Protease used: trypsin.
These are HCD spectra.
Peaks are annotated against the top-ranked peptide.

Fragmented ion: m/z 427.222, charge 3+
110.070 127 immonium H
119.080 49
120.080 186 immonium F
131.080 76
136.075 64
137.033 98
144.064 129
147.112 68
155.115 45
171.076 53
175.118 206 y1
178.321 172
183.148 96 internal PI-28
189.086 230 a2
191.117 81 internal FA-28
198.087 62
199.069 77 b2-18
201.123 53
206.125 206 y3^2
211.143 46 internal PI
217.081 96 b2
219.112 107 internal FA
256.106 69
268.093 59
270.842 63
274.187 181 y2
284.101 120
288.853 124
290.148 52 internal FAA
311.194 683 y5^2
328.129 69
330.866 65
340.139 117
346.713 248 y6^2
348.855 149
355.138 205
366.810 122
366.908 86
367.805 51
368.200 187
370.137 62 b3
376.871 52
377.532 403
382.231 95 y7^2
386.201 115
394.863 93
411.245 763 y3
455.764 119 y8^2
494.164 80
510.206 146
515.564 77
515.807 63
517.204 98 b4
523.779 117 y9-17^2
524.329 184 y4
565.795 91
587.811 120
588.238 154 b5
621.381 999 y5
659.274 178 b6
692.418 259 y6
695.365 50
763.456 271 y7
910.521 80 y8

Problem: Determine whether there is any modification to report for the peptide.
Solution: Yes. The peptide carries the following: oxidation on H3.

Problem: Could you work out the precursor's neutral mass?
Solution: Neutral mass: 1278.644 Da; formula: (m/z − 1.00728) × 3.

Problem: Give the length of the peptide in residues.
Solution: 11 amino acid residues.

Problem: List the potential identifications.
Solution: DTH[Oxidation]FAAPIHVR - 0.90

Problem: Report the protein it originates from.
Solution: NADPH--cytochrome P450 reductase (AAT19DRAFT_13286, A0A2T0AE44, Rhodotorula toruloides), residues 527 to 537; it is shared, with other genes numbering 3.

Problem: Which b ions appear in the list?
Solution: b2, b3, b4, b5 and b6.